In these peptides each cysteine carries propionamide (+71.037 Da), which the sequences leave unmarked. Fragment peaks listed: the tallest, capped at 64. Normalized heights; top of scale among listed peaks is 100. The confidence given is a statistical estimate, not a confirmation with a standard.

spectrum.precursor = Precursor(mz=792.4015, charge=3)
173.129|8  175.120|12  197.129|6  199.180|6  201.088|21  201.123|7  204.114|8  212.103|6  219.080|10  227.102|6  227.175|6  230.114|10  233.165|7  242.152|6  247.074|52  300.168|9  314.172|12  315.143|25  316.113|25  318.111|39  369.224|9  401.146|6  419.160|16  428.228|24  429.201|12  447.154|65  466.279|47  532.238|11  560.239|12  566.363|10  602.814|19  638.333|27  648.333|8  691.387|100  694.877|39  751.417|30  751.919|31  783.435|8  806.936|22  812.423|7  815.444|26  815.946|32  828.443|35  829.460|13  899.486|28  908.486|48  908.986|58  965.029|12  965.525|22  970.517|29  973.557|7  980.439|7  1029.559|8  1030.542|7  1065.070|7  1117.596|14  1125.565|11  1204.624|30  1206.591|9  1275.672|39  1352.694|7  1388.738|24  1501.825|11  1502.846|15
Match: MDAEIWQLLASFAAHPQPPPR
Conf.: secure
Other candidates: nothing close
PTMs: none
Elemental formula: C109H163N29O29S
Theoretical neutral mass: 2374.1892 Da
Precursor error: -2.8 ppm
Share of listed intensity explained: 86%
Bonds covered: 17 of 20
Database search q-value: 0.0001
Measured neutral mass: 2374.183 Da
Stretches of unproven order: M1-D2, P16-Q17
Matched peaks: 691.387 y6, 447.154 b4, 908.986 y16++ iso1, 247.074 b2, 908.486 y16++, 466.279 y4, 1275.672 y12, 694.877 y13++, 318.111 b3, 828.443 y7, 815.946 y15++ iso1, 751.919 y14++ iso1, 1204.624 y11, 751.417 y14++, 970.517 y9, 899.486 y8, 638.333 y12++, 815.444 y15++, 315.143 internal-WQ, 316.113 internal-DAE, 1388.738 y13, 428.228 internal-IWQ, 806.936 y15-NH3++, 965.525 y17++ iso1, 201.088 internal-AE, 602.814 y11++, 419.160 a4, 1117.596 y10, 314.172 internal-AEI, 965.029 y17++, 560.239 b5, 175.120 y1, 429.201 internal-DAEI, 1501.825 y14, 219.080 a2, 300.168 internal-IW, 369.224 y3, 1029.559 y18++, 1065.070 y19++, 199.180 internal-LL-CO, 227.175 internal-LL, 242.152 internal-QL

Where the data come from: Organism of origin: Mus musculus. Conditions of this sample: strain: C2C12A2 myoblast subclone; material: small extracellular vesicles (exosomes) from culture supernatant; extract: ultracentrifugation exosome pellet, SDS-PAGE in-gel trypsin digest. The protease here was trypsin. How were the spectra acquired? On Orbitrap Exploris 240, using HCD.